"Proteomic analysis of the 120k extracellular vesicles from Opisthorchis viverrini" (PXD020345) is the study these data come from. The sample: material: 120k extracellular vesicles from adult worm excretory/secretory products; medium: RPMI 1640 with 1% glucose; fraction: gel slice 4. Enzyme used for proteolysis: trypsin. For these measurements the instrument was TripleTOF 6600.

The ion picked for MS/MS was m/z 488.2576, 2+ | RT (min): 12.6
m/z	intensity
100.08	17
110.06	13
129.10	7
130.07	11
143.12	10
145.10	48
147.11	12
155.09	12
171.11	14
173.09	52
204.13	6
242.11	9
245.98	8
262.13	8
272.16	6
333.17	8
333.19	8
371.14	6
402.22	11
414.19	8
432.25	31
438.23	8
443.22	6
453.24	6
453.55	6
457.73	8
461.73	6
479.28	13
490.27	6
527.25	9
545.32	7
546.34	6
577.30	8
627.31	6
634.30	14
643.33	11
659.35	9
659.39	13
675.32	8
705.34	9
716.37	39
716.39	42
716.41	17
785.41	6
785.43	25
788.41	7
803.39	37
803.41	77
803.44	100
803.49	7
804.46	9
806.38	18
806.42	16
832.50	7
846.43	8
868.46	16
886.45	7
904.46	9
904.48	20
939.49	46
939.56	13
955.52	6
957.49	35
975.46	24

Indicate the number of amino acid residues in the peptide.
10 residues in total.

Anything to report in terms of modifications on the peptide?
Nope.

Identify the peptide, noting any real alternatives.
{"ATSGNIVADK": "99%"}

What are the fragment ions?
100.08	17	?
110.06	13	?
129.10	7	y1-H2O
130.07	11	?
143.12	10	?
145.10	48	a2
147.11	12	y1
155.09	12	?
171.11	14	?
173.09	52	b2
204.13	6	?
242.11	9	b3-H2O
245.98	8	?
262.13	8	?
272.16	6	?
333.17	8	?
333.19	8	?
371.14	6	?
402.22	11	y8^2
414.19	8	?
432.25	31	y4
438.23	8	?
443.22	6	?
453.24	6	?
453.55	6	?
457.73	8	?
461.73	6	?
479.28	13	?
490.27	6	?
527.25	9	b6-NH3
545.32	7	y5
546.34	6	?
577.30	8	?
627.31	6	?
634.30	14	?
643.33	11	b7
659.35	9	?
659.39	13	?
675.32	8	?
705.34	9	?
716.37	39	?
716.39	42	y7
716.41	17	?
785.41	6	y8-H2O
785.43	25	?
788.41	7	?
803.39	37	?
803.41	77	y8
803.44	100	?
803.49	7	?
804.46	9	?
806.38	18	?
806.42	16	?
832.50	7	?
846.43	8	?
868.46	16	?
886.45	7	y9-H2O
904.46	9	?
904.48	20	y9
939.49	46	?
939.56	13	?
955.52	6	?
957.49	35	?
975.46	24	?

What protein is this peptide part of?
Proteasome subunit beta (X801_09854, A0A1S8WIU7), residues 59 to 68; it is shared, with other genes numbering 1.

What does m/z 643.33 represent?
Peak at m/z 643.33, assigned b7: the first 7 residues (ATSGNIV), charge 1+.